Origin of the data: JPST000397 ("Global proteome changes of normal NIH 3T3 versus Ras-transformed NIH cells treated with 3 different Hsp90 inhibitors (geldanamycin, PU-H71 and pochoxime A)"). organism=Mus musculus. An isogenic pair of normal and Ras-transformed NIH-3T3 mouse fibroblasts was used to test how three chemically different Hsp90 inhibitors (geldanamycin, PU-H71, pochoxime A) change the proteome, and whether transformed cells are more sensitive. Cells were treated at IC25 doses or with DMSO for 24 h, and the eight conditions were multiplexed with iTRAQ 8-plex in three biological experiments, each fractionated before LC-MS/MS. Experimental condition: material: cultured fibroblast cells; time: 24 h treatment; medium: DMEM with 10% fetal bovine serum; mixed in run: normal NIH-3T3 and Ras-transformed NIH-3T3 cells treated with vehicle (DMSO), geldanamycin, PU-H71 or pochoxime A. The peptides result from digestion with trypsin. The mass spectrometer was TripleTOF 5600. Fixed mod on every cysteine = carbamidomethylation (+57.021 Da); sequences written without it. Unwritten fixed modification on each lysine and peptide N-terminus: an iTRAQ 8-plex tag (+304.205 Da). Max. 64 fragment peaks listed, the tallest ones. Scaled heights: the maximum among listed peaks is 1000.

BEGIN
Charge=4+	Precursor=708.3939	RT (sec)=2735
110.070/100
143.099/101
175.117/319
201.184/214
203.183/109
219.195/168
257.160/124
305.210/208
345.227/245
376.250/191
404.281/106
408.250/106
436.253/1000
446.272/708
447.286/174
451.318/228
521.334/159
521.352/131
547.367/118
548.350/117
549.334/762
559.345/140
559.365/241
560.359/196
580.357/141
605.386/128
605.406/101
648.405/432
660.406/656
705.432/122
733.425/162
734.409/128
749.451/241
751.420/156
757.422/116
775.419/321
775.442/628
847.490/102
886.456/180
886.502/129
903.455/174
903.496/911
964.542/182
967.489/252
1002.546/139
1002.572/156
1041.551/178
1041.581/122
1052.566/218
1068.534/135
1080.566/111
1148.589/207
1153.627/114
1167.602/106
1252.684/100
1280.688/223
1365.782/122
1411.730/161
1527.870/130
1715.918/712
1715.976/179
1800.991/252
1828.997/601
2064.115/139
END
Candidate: MIVTPQSNRPVMGIVQDTLTAVR (prob. 0.99)
PTMs: only the fixed ones
Chemical formula: C115[13C]7H212N35[15N]O36S2
Theoretical neutral mass: 2829.5512 Da
Error: -1.6 ppm
Protein: DNA-directed RNA polymerase II subunit RPB1 (Polr2a, P08775)
Order not shown by the fragments: P5-V11, M12-G13, A21-V22
Assignments:
175.117,y1
257.160,y2-NH3
305.210,intact tag
345.227,y3
436.253,b1
446.272,y4
521.334,a2
549.334,b2
559.365,y5
648.405,b3
660.406,y6
749.451,b4
757.422,y7-H2O
775.442,y7
886.456,y8-NH3
903.496,y8
964.542,b15^2
1002.546,y9
1041.551,y19^2
1527.870,b11
1715.918,b13
1828.997,b14
2064.115,y19-H2O